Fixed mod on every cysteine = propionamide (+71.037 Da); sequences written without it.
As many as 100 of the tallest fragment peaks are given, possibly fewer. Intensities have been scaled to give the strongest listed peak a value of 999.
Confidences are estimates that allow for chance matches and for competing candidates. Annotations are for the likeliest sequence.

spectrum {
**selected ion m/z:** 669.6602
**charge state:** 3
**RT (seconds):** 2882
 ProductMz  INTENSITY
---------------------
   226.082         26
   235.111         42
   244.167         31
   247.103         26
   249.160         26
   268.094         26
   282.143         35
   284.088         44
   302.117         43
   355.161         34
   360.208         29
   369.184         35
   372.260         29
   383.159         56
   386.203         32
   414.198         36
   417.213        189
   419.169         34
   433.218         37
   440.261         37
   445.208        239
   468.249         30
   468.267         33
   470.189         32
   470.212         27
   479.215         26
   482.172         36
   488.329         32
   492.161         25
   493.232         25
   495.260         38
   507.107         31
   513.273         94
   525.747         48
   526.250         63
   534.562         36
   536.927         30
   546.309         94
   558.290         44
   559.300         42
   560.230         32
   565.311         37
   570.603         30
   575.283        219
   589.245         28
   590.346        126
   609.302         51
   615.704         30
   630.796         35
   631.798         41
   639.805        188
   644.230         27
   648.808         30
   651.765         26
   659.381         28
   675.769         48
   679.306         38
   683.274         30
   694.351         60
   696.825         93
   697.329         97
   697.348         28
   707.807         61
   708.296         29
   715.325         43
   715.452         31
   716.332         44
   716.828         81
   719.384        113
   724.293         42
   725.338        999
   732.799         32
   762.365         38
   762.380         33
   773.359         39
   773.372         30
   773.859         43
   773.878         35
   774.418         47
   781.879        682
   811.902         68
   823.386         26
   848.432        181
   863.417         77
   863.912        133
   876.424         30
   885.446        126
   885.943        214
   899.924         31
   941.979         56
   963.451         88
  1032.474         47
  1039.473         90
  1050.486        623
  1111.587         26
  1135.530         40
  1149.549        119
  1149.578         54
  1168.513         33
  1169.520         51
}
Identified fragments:
590.35  y4
719.38  y5 +E
848.43  y6 +E
963.45  y7 +D
1050.49  y8 +S
525.75  y8 2+
1149.55  y9 +V
575.28  y9 2+
639.81  y10 2+ +E
696.83  y11 2+ +N
725.34  y12 2+ +G
781.88  y13 2+ +L
863.42  y14 2+ +Y
282.14  b3 +(pyro)-EVA
445.21  b4 +Y
558.29  b5 +L
1032.47  y8-H2O
630.80  y10-H2O 2+
716.33  y12-H2O 2+
716.83  y12-NH3 2+
773.36  y13-NH3 2+
417.21  a4
414.20  int(LGNE)
526.25  y8 2+ iso1
697.33  y11 2+ iso1
773.86  y13-NH3 2+ iso1
863.91  y14 2+ iso1
Likeliest peptide: (pyro)-EVAYLGNEVSDEECLKR, probability 75%
Measured neutral mass: 2005.959 Da

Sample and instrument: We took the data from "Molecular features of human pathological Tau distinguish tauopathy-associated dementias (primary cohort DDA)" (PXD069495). The sample was sourced from Homo sapiens. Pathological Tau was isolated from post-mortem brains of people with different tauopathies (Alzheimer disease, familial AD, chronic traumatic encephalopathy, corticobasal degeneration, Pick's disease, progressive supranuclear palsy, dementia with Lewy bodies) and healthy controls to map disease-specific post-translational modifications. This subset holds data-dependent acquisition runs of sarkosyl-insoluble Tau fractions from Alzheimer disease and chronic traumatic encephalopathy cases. Experimental condition: material: cerebral cortex; clinical group: chronic traumatic encephalopathy; extract: sarkosyl-insoluble fraction. The digest was prepared with trypsin. Spectra from timsTOF Pro.